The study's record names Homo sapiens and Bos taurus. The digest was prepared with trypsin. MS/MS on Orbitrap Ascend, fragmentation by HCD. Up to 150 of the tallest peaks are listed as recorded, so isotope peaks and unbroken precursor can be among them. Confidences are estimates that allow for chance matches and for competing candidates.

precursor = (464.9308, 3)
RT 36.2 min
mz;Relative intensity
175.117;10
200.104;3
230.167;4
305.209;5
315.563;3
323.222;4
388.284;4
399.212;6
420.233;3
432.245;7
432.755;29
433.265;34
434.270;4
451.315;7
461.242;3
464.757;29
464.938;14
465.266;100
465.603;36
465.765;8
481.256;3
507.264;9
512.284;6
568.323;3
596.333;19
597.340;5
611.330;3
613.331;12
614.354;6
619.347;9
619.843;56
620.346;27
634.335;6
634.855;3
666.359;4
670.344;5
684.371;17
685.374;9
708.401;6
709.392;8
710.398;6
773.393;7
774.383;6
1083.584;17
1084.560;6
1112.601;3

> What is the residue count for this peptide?
Residues: 9.

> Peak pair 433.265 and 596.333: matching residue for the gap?
The spacing comes out at 163.068. That corresponds to tyrosine (Y), residue mass 163.063.

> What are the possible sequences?
[TMTpro]-QYIATIHSR
Estimated probability: 0.99

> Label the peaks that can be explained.
y1 (175.117) | y3 2+ (200.104) | intact tag (305.209) | y3 (399.212) | b1 (433.265) | b1 isotope (434.270) | y4 (512.284) | b2 (596.333) | b2 isotope (597.340) | y5 (613.331) | y6-H2O (666.359) | y6 (684.371) | y6 isotope (685.374)

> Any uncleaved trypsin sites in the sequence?
None present.

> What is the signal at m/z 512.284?
Ion: y4. m/z: 512.284. Corresponds to the last 4 residues (IHSR), charge 1+.